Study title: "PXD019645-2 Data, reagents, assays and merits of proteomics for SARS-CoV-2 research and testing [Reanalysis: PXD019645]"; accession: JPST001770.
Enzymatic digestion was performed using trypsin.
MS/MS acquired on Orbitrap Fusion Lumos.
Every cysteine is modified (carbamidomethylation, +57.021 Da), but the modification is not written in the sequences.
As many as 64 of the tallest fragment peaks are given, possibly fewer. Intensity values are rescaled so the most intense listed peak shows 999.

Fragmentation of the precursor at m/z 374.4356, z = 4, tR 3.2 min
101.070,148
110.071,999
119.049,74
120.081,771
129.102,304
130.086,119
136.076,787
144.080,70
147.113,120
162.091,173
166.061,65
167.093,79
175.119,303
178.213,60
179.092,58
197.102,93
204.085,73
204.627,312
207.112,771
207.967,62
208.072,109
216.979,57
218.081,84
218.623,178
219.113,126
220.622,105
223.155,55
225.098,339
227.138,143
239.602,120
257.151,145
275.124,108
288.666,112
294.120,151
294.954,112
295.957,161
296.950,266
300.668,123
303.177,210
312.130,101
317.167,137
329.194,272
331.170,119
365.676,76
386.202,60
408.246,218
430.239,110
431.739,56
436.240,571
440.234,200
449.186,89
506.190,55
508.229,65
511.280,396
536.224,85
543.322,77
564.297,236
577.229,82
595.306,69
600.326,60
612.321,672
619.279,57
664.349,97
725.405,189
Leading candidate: SFSHSSHLTAHQR (confidence 99%)
Modifications: none | Molecular formula: C63H95N23O20 | Monoisotopic mass: 1493.7124 Da | Precursor error: +0.6 ppm | Residues whose order the peaks leave open: S1-S5
Identified fragments: 110.071 is H immonium, 120.081 is F immonium, 207.112 is a(2), 612.321 is y(5), 511.280 is y(4), 175.119 is y(1), 303.177 is y(2), 440.234 is y(3), 725.405 is y(6), 294.120 is int SHS-H2O, 101.070 is Q immonium, 317.167 is y(8)(3+), 220.622 is y(3)(2+), 312.130 is int SHS, 449.186 is int HSSH, 431.739 is y(7)(2+)
Probably mixed in: HHCAAITPGR (3+), giving 275.124 is b(2), 329.194 is y(3), 430.239 is y(4), 506.190 is b(4), 543.322 is y(5), 577.229 is b(5)